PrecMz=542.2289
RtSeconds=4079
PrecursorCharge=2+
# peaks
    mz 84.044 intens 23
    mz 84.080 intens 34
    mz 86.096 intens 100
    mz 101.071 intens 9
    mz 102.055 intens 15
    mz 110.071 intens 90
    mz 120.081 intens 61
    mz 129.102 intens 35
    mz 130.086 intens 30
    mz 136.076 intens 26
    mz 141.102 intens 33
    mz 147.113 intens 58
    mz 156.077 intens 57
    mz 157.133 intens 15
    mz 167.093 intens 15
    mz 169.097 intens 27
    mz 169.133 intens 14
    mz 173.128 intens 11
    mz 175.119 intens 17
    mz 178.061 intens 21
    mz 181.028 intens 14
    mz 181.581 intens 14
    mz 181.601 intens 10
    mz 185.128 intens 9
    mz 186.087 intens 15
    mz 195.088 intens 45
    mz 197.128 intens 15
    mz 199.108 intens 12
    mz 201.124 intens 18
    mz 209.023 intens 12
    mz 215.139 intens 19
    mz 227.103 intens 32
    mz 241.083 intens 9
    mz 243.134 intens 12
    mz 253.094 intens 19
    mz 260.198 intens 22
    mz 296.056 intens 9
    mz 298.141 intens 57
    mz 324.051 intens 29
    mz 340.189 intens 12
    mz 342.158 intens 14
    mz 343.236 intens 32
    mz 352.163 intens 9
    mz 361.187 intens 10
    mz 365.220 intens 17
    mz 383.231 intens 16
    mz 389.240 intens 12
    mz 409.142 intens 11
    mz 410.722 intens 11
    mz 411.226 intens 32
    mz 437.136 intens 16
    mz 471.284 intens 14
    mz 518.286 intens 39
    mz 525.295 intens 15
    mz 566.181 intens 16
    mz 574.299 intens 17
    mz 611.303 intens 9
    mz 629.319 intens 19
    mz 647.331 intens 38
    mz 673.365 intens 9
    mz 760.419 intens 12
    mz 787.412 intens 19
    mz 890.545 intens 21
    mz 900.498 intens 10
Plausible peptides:
  C[+47.9847]GDLEEELK, 85%
Modifications: trioxidation on C1
Monoisotopic mass: 1082.4438 Da
Mass error: -0.5 ppm
Bond coverage: 7 of 8
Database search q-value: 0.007
Order taken from the database: C1-G2
Assignments: imm(E-H2O) (84.044) | imm(K-NH3) (84.080) | imm(L/I) (86.096) | imm(E) (102.055) | y1-H2O (129.102) | y1-NH3 (130.086) | y1 (147.113) | a2 (181.028) | b2 (209.023) | y2 (260.198) | a3 (296.056) | b3 (324.051) | y3 (389.240) | a4 (409.142) | b4 (437.136) | y4 (518.286) | b5 (566.181) | y5-H2O (629.319) | y5 (647.331) | y6 (760.419)

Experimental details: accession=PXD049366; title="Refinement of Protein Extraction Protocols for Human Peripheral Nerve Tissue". Sample origin: Homo sapiens. For digestion, trypsin was used. Mass spectrometer Orbitrap Eclipse, fragmentation HCD.